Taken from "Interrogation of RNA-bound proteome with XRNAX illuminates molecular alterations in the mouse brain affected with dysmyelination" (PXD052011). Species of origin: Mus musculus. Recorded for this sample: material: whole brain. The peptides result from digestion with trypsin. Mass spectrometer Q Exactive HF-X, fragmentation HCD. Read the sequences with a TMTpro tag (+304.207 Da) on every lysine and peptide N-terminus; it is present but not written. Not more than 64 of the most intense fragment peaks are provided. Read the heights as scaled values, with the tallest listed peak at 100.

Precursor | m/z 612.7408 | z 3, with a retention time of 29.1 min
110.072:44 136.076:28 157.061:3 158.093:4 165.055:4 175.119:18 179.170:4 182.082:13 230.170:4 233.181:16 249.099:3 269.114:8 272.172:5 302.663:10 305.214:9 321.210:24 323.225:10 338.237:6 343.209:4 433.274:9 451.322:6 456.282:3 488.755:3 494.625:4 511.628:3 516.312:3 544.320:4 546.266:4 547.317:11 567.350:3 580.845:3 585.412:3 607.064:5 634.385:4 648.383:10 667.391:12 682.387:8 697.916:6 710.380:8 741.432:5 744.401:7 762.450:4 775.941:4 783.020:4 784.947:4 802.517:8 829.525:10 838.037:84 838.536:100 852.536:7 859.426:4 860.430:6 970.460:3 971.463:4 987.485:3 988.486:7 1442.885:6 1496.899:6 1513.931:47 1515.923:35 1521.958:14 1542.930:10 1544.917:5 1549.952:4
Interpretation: KKPVQAPR - probable
Modified residues: only the fixed ones
Molecular formula: C65[13C]21H149N17[15N]6O19
Calculated monoisotopic mass: 1835.1927 Da
Share of listed intensity explained: 9%
Bond coverage: 4 of 7
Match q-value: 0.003
Source protein: Solute carrier family 12 member 5 (Slc12a5, Q91V14)
Position in protein: 112-119
Neutral mass: 1835.201 Da
Ion assignments:
y1-NH3 158.093
y1 175.119
y2 272.172
whole tag 305.214
y3 343.209
b2++ 585.412
p-NH3+++ 607.064
y6 667.391
b6++ 783.020